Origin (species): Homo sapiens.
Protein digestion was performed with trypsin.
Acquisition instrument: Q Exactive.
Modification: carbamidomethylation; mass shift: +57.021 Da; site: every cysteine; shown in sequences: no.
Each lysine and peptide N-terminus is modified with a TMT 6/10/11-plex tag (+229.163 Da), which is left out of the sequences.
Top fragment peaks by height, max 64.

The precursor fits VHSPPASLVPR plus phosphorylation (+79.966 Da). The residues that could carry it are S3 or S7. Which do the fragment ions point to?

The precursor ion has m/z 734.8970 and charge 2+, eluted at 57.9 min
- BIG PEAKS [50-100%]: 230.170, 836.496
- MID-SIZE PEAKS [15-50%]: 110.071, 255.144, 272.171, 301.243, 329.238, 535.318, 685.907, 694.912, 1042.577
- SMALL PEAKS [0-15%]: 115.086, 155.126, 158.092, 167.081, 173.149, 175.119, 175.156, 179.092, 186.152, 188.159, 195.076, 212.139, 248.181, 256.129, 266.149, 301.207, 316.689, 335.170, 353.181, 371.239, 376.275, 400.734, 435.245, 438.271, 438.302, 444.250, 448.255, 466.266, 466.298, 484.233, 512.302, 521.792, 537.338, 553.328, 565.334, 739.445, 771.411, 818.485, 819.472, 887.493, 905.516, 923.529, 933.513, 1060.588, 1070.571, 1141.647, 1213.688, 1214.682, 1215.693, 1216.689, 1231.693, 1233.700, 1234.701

Site = S3; peptide = VHS[+79.9663]PPASLVPR. The site that agrees with y7 at 739.445 and y8 at 836.496 is S3 and not S7.

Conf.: secure, 99%
Ion assignments: 110.071: imm. H; 158.092: y1-17; 175.119: y1; 230.170: tag ion; 255.144: y2-17; 256.129: int. PAS; 266.149: int. PPA; 272.171: y2; 301.243: a1; 329.238: b1; 353.181: int. PPAS; 371.239: y3; 400.734: b6-98^2+; 438.302: a2; 444.250: b7-98^2+; 466.266: int. PPASL; 466.298: b2; 484.233: b7-18^2+; 521.792: y10-98^2+; 535.318: b3-98; 565.334: int. PPASLV; 685.907: prec-98^2+; 739.445: y7; 818.485: y8-18; 819.472: y8-17; 836.496: y8; 887.493: b7-98; 905.516: y9-98; 1042.577: y10-98